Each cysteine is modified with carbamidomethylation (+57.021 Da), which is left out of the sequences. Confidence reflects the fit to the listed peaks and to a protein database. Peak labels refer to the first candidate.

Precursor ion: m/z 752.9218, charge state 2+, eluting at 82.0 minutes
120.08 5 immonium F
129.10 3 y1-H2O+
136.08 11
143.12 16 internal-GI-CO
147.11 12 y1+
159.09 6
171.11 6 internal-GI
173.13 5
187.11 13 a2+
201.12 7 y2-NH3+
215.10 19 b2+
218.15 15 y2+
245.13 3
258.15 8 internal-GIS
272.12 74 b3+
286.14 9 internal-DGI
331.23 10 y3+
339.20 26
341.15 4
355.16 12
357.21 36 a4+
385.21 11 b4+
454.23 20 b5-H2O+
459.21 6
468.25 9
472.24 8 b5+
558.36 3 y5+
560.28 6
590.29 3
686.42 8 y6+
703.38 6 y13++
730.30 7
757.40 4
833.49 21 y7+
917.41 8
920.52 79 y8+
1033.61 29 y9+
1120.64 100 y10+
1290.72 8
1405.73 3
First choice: VDGISISFQNLLAK - 0.99
Elemental formula: C68H113N17O21; Precursor error: -0.4 ppm; Protein match: AP-3 complex subunit delta-1 (Ap3d1, F7F0K5); Organism: Rattus norvegicus; Observed mass: 1503.829 Da

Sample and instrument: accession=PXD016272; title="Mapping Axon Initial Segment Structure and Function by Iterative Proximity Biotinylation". Species sampled: Rattus norvegicus. Conditions of this sample: strain: Sprague-Dawley; material: primary hippocampal neurons; extract: streptavidin pull-down of biotinylated proteins. For digestion, trypsin was used. Fragmentation: HCD.